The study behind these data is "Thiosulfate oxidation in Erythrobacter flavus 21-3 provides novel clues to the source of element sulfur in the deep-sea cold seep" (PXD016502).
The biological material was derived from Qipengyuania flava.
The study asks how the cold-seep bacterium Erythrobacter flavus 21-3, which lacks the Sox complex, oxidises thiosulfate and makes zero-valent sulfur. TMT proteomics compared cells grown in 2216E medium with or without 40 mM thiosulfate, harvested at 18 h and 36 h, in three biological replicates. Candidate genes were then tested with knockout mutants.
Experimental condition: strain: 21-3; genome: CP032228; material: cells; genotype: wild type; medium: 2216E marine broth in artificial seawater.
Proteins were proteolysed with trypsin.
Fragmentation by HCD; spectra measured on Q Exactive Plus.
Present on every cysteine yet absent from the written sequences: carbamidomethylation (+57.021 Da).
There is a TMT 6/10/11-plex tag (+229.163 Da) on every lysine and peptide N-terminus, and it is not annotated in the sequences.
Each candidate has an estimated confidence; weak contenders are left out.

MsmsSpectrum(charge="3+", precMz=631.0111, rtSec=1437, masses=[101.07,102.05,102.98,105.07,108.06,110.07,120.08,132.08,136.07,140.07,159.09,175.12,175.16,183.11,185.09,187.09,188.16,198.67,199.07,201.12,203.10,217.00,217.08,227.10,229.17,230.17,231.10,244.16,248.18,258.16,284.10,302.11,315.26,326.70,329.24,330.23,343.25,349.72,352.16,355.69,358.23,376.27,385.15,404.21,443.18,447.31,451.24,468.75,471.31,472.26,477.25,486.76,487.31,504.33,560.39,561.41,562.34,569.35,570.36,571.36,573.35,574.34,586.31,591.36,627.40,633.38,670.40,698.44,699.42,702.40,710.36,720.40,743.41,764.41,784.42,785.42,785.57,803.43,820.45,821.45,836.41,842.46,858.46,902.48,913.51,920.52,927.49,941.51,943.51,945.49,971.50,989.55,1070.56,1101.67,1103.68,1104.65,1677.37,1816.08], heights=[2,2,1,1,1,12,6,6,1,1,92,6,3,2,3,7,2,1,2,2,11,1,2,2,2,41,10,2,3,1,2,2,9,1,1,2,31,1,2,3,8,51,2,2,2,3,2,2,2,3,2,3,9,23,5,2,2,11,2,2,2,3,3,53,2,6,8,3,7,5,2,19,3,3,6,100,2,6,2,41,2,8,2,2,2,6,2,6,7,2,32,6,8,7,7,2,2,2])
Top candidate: LPETDWVTESQK
Confidence: near certain
Alternatives: nothing close
Modified residues: only the fixed ones; Molecular formula: C79[13C]8H137N17[15N]2O27; Theoretical neutral mass: 1890.0140 Da; Cleavages seen: 10 of 11; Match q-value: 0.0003; Taxon: Qipengyuania flava; Order not fixed by the main ion series: P2-E3
Explained peaks:
101.07 → imm(Q)
102.05 → imm(E)
159.09 → imm(W)
183.11 → int VT-18
199.07 → int TD-18
201.12 → int VT
203.10 → int ET-28
217.08 → int TD
227.10 → int PE
230.17 → whole tag
231.10 → int ET
244.16 → y2-17^2
302.11 → int DW
315.26 → a1
343.25 → b1
376.27 → y1
443.18 → int PETD
487.31 → y2-17
504.33 → y2
569.35 → b3
573.35 → y3-18
574.34 → y3-17
591.36 → y3
670.40 → b4
702.40 → y4-18
720.40 → y4
785.42 → b5
821.45 → y5
920.52 → y6
943.51 → a6
971.50 → b6
1070.56 → b7